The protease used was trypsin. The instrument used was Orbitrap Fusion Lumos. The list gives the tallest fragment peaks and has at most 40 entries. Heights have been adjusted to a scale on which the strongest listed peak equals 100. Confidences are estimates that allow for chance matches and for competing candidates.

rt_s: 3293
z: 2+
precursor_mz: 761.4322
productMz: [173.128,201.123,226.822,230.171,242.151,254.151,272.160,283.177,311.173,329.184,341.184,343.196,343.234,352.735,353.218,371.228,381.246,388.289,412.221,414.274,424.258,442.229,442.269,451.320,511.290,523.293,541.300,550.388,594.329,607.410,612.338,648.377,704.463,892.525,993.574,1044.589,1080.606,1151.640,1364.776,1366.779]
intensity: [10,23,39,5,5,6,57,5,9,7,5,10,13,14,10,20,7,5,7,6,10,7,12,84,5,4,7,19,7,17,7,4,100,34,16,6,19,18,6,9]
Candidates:
1. SIAVASTMGPGVK(tmtpro) (prob. 99%)
Modified residues: a TMTpro tag on K13
Formula: C60[13C]7H117N15[15N]2O20S
Theoretical neutral mass: 1520.8557 Da
Mass error: -3.8 ppm
Share of listed intensity explained: 78%
Backbone bonds with an ion: 10 of 12
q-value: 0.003
Protein match: Large ribosomal subunit protein uL1 (rplA, Q6MJ04)
Position in protein: 209-221
Marked peaks:
451.320  y1
550.388  y2
607.410  y3
704.463  y4
892.525  y6
993.574  y7
1080.606  y8
1151.640  y9
201.123  b2
272.160  b3
371.228  b4
442.269  b5
254.151  b3-H2O
353.218  b4-H2O
424.258  b5-H2O
511.290  b6-H2O
612.338  b7-H2O
173.128  a2
343.234  a4
414.274  a5
242.151  internal AVA
311.173  internal GPGV
329.184  internal AVAS